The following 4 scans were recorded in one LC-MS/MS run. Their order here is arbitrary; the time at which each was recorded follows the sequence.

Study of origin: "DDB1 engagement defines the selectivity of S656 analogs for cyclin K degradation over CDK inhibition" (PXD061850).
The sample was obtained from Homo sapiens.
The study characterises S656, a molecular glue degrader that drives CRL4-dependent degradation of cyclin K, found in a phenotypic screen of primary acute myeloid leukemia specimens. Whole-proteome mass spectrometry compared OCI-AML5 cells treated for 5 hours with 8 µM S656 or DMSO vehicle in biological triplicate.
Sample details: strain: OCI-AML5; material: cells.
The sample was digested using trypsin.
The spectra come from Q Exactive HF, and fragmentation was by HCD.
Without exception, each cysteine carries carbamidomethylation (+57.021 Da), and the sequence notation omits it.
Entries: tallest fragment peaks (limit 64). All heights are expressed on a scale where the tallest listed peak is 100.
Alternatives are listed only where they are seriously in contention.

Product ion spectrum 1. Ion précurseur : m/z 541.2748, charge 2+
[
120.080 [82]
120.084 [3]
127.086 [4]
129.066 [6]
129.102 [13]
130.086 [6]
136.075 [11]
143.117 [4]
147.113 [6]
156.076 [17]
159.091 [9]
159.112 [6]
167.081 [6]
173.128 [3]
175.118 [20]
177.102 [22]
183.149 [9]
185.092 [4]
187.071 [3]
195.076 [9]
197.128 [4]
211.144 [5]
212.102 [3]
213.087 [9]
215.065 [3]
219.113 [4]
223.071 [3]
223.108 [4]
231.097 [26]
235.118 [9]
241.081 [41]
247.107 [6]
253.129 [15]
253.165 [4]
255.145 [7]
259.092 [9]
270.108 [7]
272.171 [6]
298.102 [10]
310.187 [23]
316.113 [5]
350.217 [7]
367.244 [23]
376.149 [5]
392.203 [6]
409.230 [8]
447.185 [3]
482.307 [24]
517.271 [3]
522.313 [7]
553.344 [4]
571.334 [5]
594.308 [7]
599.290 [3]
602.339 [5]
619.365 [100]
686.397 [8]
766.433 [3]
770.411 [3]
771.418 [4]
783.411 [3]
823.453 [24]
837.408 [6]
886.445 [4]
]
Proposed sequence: EEGFPIRPH
Probability: 0.99
Matched peaks: {"156.076": "y1", "253.129": "y2", "409.230": "y3", "522.313": "y4", "619.365": "y5", "310.187": "y5(2+)", "766.433": "y6", "823.453": "y7", "259.092": "b2", "316.113": "b3", "235.118": "y2-18", "392.203": "y3-17", "602.339": "y5-17", "241.081": "b2-18", "298.102": "b3-18", "231.097": "a2", "183.149": "PI-28 internal", "187.071": "EG internal", "211.144": "PI internal", "367.244": "PIR internal", "120.080": "Imm-F"}
Elution time: 49.7 minutes

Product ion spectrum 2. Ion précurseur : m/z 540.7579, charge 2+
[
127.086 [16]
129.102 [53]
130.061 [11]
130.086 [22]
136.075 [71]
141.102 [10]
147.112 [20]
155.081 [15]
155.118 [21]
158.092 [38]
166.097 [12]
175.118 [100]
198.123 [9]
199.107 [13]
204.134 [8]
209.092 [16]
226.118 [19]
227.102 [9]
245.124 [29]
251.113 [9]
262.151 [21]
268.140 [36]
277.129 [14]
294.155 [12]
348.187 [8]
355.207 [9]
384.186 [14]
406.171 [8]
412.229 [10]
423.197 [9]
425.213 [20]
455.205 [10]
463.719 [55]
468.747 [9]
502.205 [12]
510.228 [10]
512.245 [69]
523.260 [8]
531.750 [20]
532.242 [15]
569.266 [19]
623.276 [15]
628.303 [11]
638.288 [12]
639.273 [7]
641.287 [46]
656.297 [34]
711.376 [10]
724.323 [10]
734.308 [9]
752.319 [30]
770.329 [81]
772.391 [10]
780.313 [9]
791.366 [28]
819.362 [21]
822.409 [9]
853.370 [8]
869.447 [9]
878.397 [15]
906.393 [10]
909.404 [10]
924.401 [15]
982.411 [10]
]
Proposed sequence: [Delta:H(2)C(2)]-QREESYSR
Probability: 0.90
Matched peaks: {"175.118": "y1", "262.151": "y2", "425.213": "y3", "512.245": "y4", "641.287": "y5", "770.329": "y6", "463.719": "y7(2+)", "155.081": "b1", "569.266": "b4", "656.297": "b5", "819.362": "b6", "906.393": "b7", "158.092": "y1-17", "245.124": "y2-17", "623.276": "y5-18", "752.319": "y6-18", "909.404": "y7-17", "455.205": "y7-17(2+)", "294.155": "b2-17", "423.197": "b3-17", "638.288": "b5-18", "639.273": "b5-17", "127.086": "a1", "412.229": "a3", "628.303": "a5", "791.366": "a6", "878.397": "a7", "531.750": "precursor-18(2+)", "532.242": "precursor-17(2+)", "136.075": "Imm-Y"}
Elution time: 15.1 minutes

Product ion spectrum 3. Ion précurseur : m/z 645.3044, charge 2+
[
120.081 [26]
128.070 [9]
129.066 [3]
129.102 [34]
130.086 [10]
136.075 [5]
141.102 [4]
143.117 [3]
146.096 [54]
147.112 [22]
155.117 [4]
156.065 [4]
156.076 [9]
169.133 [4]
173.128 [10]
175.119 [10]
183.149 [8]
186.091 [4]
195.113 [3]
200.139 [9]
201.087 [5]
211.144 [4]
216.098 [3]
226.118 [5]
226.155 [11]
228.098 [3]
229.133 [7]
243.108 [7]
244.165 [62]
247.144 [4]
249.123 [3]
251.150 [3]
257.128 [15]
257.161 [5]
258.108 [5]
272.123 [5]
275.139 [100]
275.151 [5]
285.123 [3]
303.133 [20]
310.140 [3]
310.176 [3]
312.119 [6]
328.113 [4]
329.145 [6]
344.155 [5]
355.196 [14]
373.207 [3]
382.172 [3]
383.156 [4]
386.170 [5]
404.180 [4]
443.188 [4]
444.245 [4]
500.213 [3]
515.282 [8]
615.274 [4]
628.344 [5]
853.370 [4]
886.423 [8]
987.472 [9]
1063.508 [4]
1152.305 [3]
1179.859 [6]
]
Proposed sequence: [Delta:H(2)C(2)]-EFTNQEAAEPK
Probability: 0.85
Matched peaks: {"147.112": "y1", "244.165": "y2", "373.207": "y3", "444.245": "y4", "515.282": "y5", "886.423": "y8", "987.472": "y9", "156.065": "b1", "303.133": "b2", "404.180": "b3", "129.102": "y1-18", "130.086": "y1-17", "226.155": "y2-18", "355.196": "y3-18", "285.123": "b2-18", "386.170": "b3-18", "500.213": "b4-18", "128.070": "a1", "275.139": "a2", "201.087": "EA internal", "216.098": "TN internal", "243.108": "NQ internal", "249.123": "FT internal", "258.108": "QE internal", "272.123": "EAA internal", "329.145": "QEA internal", "344.155": "TNQ internal", "443.188": "NQEA internal", "120.081": "Imm-F"}
Elution time: 42.9 minutes

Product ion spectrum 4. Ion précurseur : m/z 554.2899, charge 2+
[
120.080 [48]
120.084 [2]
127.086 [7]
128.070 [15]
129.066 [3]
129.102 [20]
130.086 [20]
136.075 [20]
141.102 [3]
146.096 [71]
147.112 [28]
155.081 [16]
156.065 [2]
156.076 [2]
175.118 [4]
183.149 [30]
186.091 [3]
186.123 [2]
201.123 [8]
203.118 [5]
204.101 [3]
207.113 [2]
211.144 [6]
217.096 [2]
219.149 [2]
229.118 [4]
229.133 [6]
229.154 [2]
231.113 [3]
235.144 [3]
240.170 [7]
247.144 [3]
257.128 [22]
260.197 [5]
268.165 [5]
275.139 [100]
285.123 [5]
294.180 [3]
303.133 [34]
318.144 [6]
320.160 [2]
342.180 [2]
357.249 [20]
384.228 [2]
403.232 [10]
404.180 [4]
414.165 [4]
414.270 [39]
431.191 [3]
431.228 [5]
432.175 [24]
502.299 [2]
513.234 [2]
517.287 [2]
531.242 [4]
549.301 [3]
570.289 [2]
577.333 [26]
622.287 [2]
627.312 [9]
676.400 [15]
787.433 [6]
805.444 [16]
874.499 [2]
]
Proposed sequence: [Delta:H(2)C(2)]-EFEVYGPIK
Probability: 0.85
Matched peaks: {"147.112": "y1", "260.197": "y2", "357.249": "y3", "414.270": "y4", "577.333": "y5", "676.400": "y6", "805.444": "y7", "156.065": "b1", "303.133": "b2", "432.175": "b3", "531.242": "b4", "129.102": "y1-18", "130.086": "y1-17", "787.433": "y7-18", "285.123": "b2-18", "414.165": "b3-18", "513.234": "b4-18", "128.070": "a1", "275.139": "a2", "404.180": "a3", "127.086": "GP-28 internal", "155.081": "GP internal", "183.149": "PI-28 internal", "201.123": "EV-28 internal", "211.144": "PI internal", "229.118": "EV internal", "268.165": "GPI internal", "318.144": "YGP internal", "320.160": "VYG internal", "431.228": "YGPI internal", "120.080": "Imm-F", "136.075": "Imm-Y"}
Elution time: 90.1 minutes